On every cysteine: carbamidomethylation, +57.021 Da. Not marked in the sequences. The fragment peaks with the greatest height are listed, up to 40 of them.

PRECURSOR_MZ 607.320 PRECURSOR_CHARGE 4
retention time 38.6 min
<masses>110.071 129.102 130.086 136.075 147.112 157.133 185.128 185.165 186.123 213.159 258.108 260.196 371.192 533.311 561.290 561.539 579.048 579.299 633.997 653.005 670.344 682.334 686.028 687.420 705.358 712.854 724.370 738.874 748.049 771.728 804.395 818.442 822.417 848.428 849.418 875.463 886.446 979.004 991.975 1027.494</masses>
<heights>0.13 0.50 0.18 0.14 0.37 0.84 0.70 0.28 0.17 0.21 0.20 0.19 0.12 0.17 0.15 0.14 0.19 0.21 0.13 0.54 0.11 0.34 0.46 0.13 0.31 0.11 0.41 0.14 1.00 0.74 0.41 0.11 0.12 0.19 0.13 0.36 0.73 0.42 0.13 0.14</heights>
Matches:
1) LAADVGKGAAQREFHGLGDCIIK, probability 0.99
Calculated monoisotopic mass: 2425.2536 Da | Intensity explained: 82% | Organism: Homo sapiens
Interpreted peaks:
110.071  immonium H
129.102  y1-H2O
130.086  y1-NH3
147.112  y1
157.133  a2
185.128  b2
186.123  int GK
258.108  int AAD
260.196  y2
371.192  b4
533.311  y4
561.290  y21++++
561.539  y21++++ isotope
579.048  y22++++
579.299  y22++++ isotope
633.997  y17+++
653.005  y18+++
686.028  y19+++
705.358  y6
724.370  y20+++
748.049  y21+++
771.728  y22+++
818.442  y7
822.417  y14++
849.418  y15-NH3++
875.463  y8
886.446  y16++
979.004  y18++
1027.494  b20++

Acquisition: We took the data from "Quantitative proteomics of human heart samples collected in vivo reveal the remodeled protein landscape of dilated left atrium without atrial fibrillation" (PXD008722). The biological source of the sample is Homo sapiens. Recorded for this sample: material: right atrium biopsy; clinical group: mitral valve regurgitation; fraction: 11. The proteins were cleaved with trypsin. Instrument = Q Exactive; fragmentation = HCD.